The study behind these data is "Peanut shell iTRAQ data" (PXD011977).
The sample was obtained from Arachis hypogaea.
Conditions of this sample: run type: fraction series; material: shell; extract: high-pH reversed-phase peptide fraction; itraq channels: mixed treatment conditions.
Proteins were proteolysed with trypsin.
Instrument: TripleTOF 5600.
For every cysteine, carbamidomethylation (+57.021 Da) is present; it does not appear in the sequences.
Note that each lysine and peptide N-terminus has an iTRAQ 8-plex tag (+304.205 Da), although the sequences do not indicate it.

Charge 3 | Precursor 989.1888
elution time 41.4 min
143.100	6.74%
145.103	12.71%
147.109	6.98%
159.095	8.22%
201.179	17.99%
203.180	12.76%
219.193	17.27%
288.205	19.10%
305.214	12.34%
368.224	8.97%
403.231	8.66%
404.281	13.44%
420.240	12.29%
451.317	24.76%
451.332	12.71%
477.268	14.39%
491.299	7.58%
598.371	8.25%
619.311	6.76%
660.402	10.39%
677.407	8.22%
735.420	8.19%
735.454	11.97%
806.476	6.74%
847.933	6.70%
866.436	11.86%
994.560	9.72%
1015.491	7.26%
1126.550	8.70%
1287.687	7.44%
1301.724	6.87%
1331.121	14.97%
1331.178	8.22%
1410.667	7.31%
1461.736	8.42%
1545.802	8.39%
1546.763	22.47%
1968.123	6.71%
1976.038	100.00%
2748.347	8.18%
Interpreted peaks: [(305.214, "tag ion"), (368.224, "y3++"), (451.317, "y1+"), (477.268, "b2+"), (735.454, "y3+"), (806.476, "y4+"), (994.560, "y6+"), (1546.763, "b8+")]
Assignment: GDKETYEDFFMGMAHFK [strong, 90%]
Chemical formula: C114[13C]21H201N30[15N]3O37S2; Calculated monoisotopic mass: 2964.4918 Da; Mass error: +17.8 ppm; Explained intensity: 21%; Cleavages seen: 6 of 16; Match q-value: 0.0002; Stretches of unproven order: G1-D2, K3-D8, F9-M11, G12-M13, H15-F16